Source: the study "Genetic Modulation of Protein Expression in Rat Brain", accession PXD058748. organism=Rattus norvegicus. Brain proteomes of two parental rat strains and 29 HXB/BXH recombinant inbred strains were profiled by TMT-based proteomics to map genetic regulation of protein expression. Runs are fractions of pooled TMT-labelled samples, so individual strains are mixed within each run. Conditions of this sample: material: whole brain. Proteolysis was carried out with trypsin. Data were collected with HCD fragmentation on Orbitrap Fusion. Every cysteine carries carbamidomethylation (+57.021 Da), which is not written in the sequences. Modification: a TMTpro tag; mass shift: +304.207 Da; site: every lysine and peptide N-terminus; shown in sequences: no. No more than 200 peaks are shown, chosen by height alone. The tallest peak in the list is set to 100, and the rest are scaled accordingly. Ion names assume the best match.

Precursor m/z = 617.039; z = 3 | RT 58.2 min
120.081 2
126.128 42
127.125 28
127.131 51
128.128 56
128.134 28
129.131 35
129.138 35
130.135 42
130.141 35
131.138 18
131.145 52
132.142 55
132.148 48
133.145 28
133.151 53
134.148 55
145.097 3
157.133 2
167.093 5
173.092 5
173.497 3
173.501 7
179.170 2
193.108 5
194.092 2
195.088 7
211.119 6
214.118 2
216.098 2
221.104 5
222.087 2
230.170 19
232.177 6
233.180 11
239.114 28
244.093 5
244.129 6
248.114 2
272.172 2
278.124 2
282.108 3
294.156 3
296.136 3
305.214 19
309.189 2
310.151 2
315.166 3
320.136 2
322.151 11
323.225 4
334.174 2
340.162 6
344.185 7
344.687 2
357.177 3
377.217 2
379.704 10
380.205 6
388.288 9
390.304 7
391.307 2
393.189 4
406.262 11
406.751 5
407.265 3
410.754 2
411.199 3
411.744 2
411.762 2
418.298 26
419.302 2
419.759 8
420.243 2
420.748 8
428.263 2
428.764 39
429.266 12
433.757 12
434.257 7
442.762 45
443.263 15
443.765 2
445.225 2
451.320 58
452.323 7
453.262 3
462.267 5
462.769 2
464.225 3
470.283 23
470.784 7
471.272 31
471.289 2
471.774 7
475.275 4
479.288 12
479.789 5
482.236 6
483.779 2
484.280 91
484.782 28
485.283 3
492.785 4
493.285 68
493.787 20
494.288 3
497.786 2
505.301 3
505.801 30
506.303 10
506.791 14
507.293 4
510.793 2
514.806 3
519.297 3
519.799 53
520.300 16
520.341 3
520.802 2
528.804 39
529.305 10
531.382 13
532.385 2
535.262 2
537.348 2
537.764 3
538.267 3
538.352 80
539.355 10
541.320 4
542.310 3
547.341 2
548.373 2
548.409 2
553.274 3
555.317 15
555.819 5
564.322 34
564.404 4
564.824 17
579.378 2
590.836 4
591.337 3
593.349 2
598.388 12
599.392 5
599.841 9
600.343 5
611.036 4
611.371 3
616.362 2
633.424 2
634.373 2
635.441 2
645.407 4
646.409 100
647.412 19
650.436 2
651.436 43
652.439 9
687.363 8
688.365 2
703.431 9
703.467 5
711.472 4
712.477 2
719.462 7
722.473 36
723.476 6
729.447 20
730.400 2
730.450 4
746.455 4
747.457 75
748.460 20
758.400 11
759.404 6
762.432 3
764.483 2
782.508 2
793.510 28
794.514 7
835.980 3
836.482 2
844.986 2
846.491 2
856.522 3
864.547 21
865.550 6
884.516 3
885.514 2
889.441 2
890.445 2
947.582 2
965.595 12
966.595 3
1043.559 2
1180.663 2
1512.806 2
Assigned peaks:
- 646.409: b3
- 484.280: b6-H2O²⁺
- 538.352: y2
- 747.457: b4
- 493.285: b6²⁺
- 451.320: y1
- 128.128: reporter
- 134.148: reporter
- 132.142: reporter
- 133.151: reporter
- 519.799: b7-H2O²⁺
- 131.145: reporter
- 127.131: reporter
- 132.148: reporter
- 442.762: b5²⁺
- 651.436: y3
- 126.128: reporter
- 130.135: reporter
- 528.804: b7²⁺
- 722.473: y4
- 129.131: reporter
- 129.138: reporter
- 130.141: reporter
- 564.322: b8²⁺
- 239.114: internal TH
- 484.782: b6-H2O²⁺+i
- 793.510: y5
- 127.125: reporter
- 128.134: reporter
- 133.145: reporter
- 418.298: b1
- 864.547: y6
- 493.787: b6²⁺+i
- 729.447: b4-H2O
- 748.460: b4+i
- 647.412: b3+i
- 305.214: whole tag
- 131.138: reporter
- 564.824: b8²⁺+i
- 520.300: b7-H2O²⁺+i
- 555.317: b8-H2O²⁺
- 443.263: b5²⁺+i
- 531.382: b2
- 965.595: y7
- 433.757: b5-H2O²⁺
- 322.151: internal THT-H2O
- 539.355: y2+i
- 529.305: b7²⁺+i
- 599.841: b9²⁺
- 652.439: y3+i
- 719.462: a4
- 390.304: a1
- 434.257: b5-H2O²⁺+i
- 794.514: y5+i
- 452.323: y1+i
- 340.162: internal THT
- 723.476: y4+i
- 211.119: internal TH-CO
- 244.129: internal TAA
- 865.550: y6+i
- 555.819: b8-H2O²⁺+i
- 600.343: b9²⁺+i
- 221.104: internal TH-H2O
- 173.092: internal TA
- 730.450: b4-H2O+i
- 590.836: b9-H2O²⁺
- 611.036: precursor-H2O³⁺
- 591.337: b9-H2O²⁺+i
- 315.166: internal TAAA
- 966.595: y7+i
- 884.516: b5
- 411.199: internal THTA
- 520.341: y2-H2O
- 494.288: b6²⁺+2i
- 485.283: b6-H2O²⁺+2i
- 145.097: internal TA-CO
- 611.371: precursor-H2O³⁺+i
- 856.522: a5
- 443.765: b5²⁺+2i
- 633.424: y3-H2O
- 947.582: y7-H2O
- 593.349: y9-H2O²⁺
- 310.151: internal HTA
- 419.302: b1+i
- 885.514: b5+i
- 1180.663: b9-H2O
- 532.385: b2+i
- 520.802: b7-H2O²⁺+2i
- 214.118: internal AAA
- 391.307: a1+i
Best candidate: LLDTHTAAALSK
Conf.: 99%
Molecular formula: C70[13C]14H143N17[15N]4O24 | Theoretical neutral mass: 1848.0966 Da | Intensity explained: 77% | Backbone bonds with an ion: 11 of 11 | Protein: NADH:ubiquinone oxidoreductase subunit V3 (Ndufv3, G3V644) | Protein positions: 68-79 | Taxon: Rattus norvegicus | Measured neutral mass: 1848.095 Da | Order not fixed by the main ion series: none